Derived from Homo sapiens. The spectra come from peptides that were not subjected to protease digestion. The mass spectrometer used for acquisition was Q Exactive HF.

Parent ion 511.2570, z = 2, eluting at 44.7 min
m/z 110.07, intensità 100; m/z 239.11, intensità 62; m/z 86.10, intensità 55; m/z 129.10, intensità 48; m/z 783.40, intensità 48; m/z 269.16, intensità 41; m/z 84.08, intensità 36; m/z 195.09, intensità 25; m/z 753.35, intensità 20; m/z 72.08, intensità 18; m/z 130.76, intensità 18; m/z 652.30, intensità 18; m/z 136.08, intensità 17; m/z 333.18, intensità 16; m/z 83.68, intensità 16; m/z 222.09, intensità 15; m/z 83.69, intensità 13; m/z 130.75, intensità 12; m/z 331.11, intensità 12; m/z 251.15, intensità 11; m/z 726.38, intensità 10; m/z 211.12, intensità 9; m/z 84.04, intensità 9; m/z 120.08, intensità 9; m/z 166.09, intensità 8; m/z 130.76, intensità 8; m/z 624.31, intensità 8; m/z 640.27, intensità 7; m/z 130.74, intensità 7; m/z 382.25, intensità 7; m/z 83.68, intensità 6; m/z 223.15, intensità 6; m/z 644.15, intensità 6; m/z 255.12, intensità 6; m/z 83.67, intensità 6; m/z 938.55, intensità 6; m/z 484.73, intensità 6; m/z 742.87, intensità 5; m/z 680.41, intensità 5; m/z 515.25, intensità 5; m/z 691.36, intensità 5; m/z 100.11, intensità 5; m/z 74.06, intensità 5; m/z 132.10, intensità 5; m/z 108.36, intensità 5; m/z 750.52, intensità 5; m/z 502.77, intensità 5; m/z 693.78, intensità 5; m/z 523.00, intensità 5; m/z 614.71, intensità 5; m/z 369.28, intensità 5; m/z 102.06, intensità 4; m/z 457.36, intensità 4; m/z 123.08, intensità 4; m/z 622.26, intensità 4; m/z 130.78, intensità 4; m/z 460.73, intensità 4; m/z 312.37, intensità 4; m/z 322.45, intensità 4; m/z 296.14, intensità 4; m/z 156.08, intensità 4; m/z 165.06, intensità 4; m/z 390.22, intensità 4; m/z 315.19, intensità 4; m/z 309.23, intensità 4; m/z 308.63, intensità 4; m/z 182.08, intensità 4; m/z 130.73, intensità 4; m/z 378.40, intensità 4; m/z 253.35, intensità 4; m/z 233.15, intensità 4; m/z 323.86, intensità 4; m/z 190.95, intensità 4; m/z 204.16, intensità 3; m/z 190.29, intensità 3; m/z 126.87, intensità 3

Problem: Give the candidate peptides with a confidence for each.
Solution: THGSEQLHL
Estimated probability: 99%

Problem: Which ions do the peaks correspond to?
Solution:
132.10  y1+
269.16  y2+
382.25  y3+
726.38  y6+
783.40  y7+
460.73  y8++
239.11  b2+
296.14  b3+
640.27  b6+
753.35  b7+
251.15  y2-H2O+
622.26  b6-H2O+
74.06  a1+
211.12  a2+
195.09  internal-HG
84.04  imm. E-H2O
86.10  imm. L/I
102.06  imm. E
110.07  imm. H

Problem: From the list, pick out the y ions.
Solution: y1, y2, y3, y6, y7 and y8.

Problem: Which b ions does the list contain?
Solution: b2, b3, b6 and b7.

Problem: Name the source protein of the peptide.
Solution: Immunoglobulin superfamily member 10 (IGSF10, Q6WRI0), residues 2578 to 2586.

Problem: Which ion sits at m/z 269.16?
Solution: What appears at m/z 269.16 is y2+, namely the last 2 residues (HL), charge 1+.